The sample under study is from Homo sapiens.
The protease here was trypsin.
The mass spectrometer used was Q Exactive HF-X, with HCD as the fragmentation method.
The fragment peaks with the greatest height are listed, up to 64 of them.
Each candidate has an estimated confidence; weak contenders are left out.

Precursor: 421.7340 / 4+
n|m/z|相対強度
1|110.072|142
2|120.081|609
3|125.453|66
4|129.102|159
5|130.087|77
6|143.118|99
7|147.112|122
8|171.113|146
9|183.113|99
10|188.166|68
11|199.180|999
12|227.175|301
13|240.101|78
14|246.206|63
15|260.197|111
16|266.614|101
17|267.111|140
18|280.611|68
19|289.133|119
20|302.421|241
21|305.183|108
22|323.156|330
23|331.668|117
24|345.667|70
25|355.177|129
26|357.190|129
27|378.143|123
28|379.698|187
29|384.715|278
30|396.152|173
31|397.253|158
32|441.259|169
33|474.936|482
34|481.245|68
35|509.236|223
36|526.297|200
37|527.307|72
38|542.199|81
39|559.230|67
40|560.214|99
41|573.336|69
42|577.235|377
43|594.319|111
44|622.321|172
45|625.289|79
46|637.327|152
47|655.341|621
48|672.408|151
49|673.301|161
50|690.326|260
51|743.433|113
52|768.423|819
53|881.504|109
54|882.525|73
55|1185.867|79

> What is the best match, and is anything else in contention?
* C(+57.02)KSSNLIILEEHLK (confidence 99%)

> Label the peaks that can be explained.
110.07 imm H, 129.10 y1-H2O, 130.09 y1-NH3, 147.11 y1, 199.18 internal-LI-CO, 227.18 internal-LI, 260.20 y2, 267.11 internal-EH, 280.61 b5-NH3++, 289.13 b2, 345.67 b6++, 378.14 internal-EEH-H2O, 384.72 y6++, 396.15 internal-EEH, 397.25 y3, 441.26 y7++, 509.24 internal-LEEH, 526.30 y4, 559.23 b5-H2O, 560.21 b5-NH3, 577.24 b5, 637.33 y5-H2O, 655.34 y5, 673.30 b6-NH3, 690.33 b6, 768.42 y6, 881.50 y7

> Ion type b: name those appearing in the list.
b2, b5 and b6.